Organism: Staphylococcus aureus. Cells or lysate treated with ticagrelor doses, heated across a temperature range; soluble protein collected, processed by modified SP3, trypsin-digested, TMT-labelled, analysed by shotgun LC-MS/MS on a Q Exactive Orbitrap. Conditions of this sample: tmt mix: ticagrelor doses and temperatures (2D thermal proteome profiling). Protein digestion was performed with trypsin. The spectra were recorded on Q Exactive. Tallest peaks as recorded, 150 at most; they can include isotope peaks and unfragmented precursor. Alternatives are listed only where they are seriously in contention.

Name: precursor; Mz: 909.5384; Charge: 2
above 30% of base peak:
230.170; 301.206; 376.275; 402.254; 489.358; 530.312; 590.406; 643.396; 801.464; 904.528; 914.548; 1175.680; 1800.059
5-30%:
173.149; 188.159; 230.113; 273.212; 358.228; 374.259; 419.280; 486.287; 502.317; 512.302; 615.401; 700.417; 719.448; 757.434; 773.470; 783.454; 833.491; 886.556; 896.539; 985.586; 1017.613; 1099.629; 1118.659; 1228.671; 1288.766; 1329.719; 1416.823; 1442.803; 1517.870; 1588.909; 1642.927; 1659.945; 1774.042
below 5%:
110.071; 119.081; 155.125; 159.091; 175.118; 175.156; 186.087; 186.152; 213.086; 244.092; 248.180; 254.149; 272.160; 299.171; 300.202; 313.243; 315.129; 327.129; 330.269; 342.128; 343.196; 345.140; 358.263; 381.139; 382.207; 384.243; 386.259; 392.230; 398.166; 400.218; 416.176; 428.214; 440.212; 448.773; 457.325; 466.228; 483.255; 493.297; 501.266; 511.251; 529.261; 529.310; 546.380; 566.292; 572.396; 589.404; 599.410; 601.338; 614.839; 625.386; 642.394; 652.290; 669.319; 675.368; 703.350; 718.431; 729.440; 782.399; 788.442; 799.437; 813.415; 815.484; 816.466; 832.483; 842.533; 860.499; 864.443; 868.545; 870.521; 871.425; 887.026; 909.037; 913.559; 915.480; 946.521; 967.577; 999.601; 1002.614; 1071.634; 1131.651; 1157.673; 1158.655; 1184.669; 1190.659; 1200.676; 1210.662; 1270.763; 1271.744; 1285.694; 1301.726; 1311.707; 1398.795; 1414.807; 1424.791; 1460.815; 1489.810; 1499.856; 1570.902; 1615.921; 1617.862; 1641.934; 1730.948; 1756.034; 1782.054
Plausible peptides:
1) (tmt)-ATQLGTIANETIK(tmt), probability 0.99
Mods: a TMT 6/10/11-plex tag on the N-terminus and a TMT 6/10/11-plex tag on K13
Monoisotopic mass: 1817.0664 Da
Error: -2.3 ppm
Matched intensity: 80%
Bond coverage: 12 of 12
Ions assigned: y1 at 376.275 | y2 at 489.358 | y3 at 590.406 | y4 at 719.448 | y5 at 833.491 | y6 at 904.528 | y7 at 1017.613 | y8 at 1118.659 | y9 at 1175.680 | y10 at 1288.766 | y11 at 1416.823 | y12 at 1517.870 | b1 at 301.206 | b2 at 402.254 | b3 at 530.312 | b4 at 643.396 | b5 at 700.417 | b6 at 801.464 | b7 at 914.548 | b8 at 985.586 | b9 at 1099.629 | b10 at 1228.671 | b11 at 1329.719 | b12 at 1442.803 | y1-H2O at 358.263 | y3-H2O at 572.396 | y5-H2O at 815.484 | y5-NH3 at 816.466 | y7-H2O at 999.601 | y9-H2O at 1157.673 | y9-NH3 at 1158.655 | y10-H2O at 1270.763 | y10-NH3 at 1271.744 | y12-H2O at 1499.856 | b2-H2O at 384.243 | b3-H2O at 512.302 | b4-H2O at 625.386 | b6-H2O at 783.454 | b7-H2O at 896.539 | b8-H2O at 967.577 | b10-H2O at 1210.662 | b11-H2O at 1311.707 | b12-H2O at 1424.791 | a1 at 273.212 | a2 at 374.259 | a3 at 502.317 | a4 at 615.401 | a6 at 773.470 | a7 at 886.556 | a9 at 1071.634 | a10 at 1200.676 | a11 at 1301.726 | a12 at 1414.807 | int(AN) at 186.087 | int(TQ) at 230.113 | int(NE) at 244.092 | int(LGT-H2O) at 254.149 | int(LGT) at 272.160 | int(QLG) at 299.171 | int(ANE) at 315.129 | int(NET-H2O) at 327.129 | int(TQL) at 343.196 | int(NET) at 345.140 | int(TQLG) at 400.218 | int(ANET) at 416.176 | int(IANE) at 428.214 | tag ion at 230.170